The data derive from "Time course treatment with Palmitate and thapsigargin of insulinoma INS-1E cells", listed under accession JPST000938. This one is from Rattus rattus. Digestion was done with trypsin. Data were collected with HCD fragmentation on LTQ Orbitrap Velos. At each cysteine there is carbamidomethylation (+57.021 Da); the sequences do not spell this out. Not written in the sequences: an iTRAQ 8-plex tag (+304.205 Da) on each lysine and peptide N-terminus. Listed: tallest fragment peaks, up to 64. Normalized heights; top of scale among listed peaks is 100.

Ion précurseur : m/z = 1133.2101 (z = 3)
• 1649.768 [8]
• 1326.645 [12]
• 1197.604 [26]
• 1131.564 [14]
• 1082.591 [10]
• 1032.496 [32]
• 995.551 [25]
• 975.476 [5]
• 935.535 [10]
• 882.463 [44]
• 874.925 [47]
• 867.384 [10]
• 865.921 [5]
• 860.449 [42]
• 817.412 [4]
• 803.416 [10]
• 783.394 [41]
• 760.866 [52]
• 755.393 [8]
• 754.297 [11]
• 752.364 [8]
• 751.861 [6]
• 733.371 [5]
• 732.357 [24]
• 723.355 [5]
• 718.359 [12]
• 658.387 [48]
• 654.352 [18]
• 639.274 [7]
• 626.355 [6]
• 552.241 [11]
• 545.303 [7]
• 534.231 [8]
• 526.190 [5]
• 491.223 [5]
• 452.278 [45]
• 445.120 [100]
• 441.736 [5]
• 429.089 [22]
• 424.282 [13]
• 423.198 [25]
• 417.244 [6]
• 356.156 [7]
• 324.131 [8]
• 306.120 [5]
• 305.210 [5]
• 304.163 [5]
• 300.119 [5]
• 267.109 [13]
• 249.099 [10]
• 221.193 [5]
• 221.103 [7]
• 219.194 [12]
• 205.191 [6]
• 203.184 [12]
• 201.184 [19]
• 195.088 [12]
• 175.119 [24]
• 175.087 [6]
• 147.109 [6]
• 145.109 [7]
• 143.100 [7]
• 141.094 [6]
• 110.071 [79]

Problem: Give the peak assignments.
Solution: 110.071 (imm. H) | 175.119 (y1) | 195.088 (int HG) | 249.099 (int EH-H2O) | 267.109 (int EH) | 300.119 (int DPS) | 304.163 (y2) | 305.210 (whole tag) | 306.120 (int EHG-H2O) | 324.131 (int EHG) | 356.156 (int PSGN) | 417.244 (y3) | 423.198 (int HGID) | 424.282 (a1) | 452.278 (b1) | 545.303 (y4) | 626.355 (a2) | 654.352 (b2) | 658.387 (y5) | 723.355 (b9-H2O(2+)) | 732.357 (b9(2+)) | 751.861 (b10-H2O(2+)) | 752.364 (b10-H2O(2+) M+1) | 755.393 (a3) | 760.866 (b10(2+)) | 783.394 (b3) | 817.412 (b11(2+)) | 860.449 (y7) | 865.921 (b12-H2O(2+)) | 874.925 (b12(2+)) | 882.463 (b4) | 975.476 (y8) | 995.551 (b5) | 1032.496 (y9) | 1082.591 (b6) | 1131.564 (y10) | 1197.604 (b7) | 1326.645 (b8) | 1649.768 (y15)

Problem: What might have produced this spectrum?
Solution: FW(ox)EVISDEHGIDPSGNYVGDSDLQLER 90%

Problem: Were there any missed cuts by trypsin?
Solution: None.

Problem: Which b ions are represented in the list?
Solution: b1, b2, b3, b4, b5, b6, b7, b8, b9, b10, b11 and b12.

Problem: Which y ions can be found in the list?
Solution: y1, y2, y3, y4, y5, y7, y8, y9, y10 and y15.

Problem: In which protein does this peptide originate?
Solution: Tubulin beta-3 chain (Tubb3, Q4QRB4, Rattus norvegicus), residues 20 to 46.